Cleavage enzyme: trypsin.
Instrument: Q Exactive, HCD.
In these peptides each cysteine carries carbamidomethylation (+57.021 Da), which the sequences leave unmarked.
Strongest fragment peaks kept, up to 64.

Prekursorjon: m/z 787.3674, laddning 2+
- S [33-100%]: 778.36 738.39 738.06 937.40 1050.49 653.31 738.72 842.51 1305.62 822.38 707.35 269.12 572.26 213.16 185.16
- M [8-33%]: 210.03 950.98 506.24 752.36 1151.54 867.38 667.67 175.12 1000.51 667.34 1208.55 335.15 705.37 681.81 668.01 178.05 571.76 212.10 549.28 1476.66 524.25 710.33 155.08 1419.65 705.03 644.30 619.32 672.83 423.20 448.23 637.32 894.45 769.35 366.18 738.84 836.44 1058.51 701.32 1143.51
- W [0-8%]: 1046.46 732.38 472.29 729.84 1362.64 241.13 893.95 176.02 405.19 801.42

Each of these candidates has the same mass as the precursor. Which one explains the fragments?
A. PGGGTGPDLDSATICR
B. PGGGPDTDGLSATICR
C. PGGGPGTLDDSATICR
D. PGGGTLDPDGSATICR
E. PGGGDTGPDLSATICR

Answer: C (PGGGPGTLDDSATICR). A count of matched b and y ions gives 21 for A, 19 for B, 26 for C, 17 for D and 17 for E.

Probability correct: 0.99
Identified fragments: 155.08 b2, 175.12 y1, 212.10 b3, 269.12 b4, 335.15 y2, 366.18 b5, 405.19 b6-H2O, 423.20 b6, 448.23 y3, 506.24 b7-H2O, 524.25 b7, 549.28 y4, 619.32 b8-H2O, 637.32 b8, 644.30 y12-H2O++, 653.31 y12++, 681.81 y13++, 701.32 y14-H2O++, 707.35 y6, 710.33 y14++, 729.84 y15-H2O++, 738.84 y15++, 752.36 b9, 778.36 parent-H2O++, 822.38 y7, 867.38 b10, 937.40 y8, 1050.49 y9, 1151.54 y10, 1208.55 y11, 1305.62 y12, 1362.64 y13, 1419.65 y14